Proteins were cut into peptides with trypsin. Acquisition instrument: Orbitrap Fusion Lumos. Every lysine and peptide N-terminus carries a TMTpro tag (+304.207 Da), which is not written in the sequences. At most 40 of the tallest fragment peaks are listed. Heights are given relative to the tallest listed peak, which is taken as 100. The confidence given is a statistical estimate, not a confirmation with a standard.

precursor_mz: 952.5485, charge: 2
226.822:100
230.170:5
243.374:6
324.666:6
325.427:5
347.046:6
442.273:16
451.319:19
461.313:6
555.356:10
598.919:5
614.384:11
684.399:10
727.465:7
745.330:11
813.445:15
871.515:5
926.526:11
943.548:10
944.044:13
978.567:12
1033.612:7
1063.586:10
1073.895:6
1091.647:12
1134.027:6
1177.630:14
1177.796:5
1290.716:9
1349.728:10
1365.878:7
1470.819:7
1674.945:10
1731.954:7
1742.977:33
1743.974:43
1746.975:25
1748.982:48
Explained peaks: {"y1": 451.319, "b1": 442.273, "b4": 813.445, "b7": 1177.630, "precursor-NH3²⁺": 944.044, "y5": 978.567, "y6": 1091.647, "y2": 614.384, "b5": 926.526, "b3": 684.399, "b2": 555.356, "b6": 1063.586, "precursor-H2O²⁺": 943.548, "y8": 1349.728, "b8": 1290.716, "y3": 727.465}
Call: HLEELHNLYK
Estimated confidence: 50%
Alternative assignments: HIEELHNLYK (confidence 50%)